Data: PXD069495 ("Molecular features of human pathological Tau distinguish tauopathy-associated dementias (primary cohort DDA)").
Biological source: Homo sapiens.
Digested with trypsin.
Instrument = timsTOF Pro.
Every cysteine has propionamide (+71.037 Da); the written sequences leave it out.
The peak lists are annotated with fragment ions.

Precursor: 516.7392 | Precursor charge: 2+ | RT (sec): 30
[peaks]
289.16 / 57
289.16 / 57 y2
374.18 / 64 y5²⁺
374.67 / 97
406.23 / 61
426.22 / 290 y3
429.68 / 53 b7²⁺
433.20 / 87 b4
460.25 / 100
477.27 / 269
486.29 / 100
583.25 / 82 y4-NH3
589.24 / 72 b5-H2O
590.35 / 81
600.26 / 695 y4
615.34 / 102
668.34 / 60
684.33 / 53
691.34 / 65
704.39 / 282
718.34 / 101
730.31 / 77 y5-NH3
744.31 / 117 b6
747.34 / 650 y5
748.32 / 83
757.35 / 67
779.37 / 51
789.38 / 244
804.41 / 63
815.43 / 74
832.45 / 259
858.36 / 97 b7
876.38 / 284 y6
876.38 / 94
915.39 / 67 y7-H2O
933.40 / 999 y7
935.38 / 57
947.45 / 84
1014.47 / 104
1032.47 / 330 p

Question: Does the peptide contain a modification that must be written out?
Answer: None.

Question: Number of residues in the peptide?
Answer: The peptide has 8 residues.

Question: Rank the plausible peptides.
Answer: VGEFCHNR, 0.99

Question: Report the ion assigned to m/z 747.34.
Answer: m/z 747.34 is assigned as y5, that is, the last 5 residues (FCHNR), charge 1+.